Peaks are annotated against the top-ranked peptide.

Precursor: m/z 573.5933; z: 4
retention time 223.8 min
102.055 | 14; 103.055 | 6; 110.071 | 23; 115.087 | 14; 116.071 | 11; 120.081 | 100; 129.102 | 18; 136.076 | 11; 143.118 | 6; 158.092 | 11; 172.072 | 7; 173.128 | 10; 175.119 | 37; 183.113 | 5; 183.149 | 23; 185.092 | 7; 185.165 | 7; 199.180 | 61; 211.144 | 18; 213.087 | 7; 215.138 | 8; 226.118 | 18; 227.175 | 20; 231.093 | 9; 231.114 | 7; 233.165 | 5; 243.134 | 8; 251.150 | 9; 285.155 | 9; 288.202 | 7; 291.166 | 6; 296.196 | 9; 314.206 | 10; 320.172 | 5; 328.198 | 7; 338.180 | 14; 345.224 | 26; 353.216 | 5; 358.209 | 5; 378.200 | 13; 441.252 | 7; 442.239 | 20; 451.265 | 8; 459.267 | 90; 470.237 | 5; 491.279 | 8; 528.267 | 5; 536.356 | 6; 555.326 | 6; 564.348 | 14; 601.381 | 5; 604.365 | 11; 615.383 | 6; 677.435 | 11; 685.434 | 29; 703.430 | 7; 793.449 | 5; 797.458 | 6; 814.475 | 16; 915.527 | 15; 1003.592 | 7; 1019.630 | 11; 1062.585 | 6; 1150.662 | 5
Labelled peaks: 102.055 [imm(E)], 110.071 [imm(H)], 120.081 [imm(F)], 158.092 [y1-NH3], 172.072 [int. NG], 175.119 [y1], 183.149 [int. PL-CO], 185.092 [int. DP-CO], 199.180 [a2], 211.144 [int. PL], 213.087 [int. DP], 215.138 [int. EL-CO], 227.175 [b2], 243.134 [int. EL], 251.150 [int. IH], 285.155 [int. LNG], 288.202 [y2], 296.196 [b3-H2O], 314.206 [b3], 320.172 [int. SIH-H2O], 328.198 [y3-NH3], 338.180 [int. SIH], 345.224 [y3], 358.209 [int. PLF], 442.239 [y4-NH3], 451.265 [int. ISIH], 459.267 [y4], 536.356 [a5], 555.326 [y5-NH3], 564.348 [b5], 615.383 [b11 2+], 677.435 [b6], 685.434 [y6], 797.458 [y7-NH3], 814.475 [y7], 915.527 [y8], 1019.630 [b9], 1062.585 [y9]
Peptide candidates:
  LISIHIKVDPLFTELLNGIR (99%)
Chemical formula: C107H179N27O28; Calculated monoisotopic mass: 2290.3413 Da; Error: +1.2 ppm; Share of listed intensity explained: 76%; Backbone bonds with an ion: 13 of 19; Taxon: Homo sapiens

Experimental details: The sample was prepared from Homo sapiens. Sample details: material: primary fibroblasts; treatment: untreated control; extract: cytoplasmic fraction; method: LC-MS/MS data-dependent, Q Exactive, label-free. The proteins underwent trypsin digestion. Fragmentation method: HCD.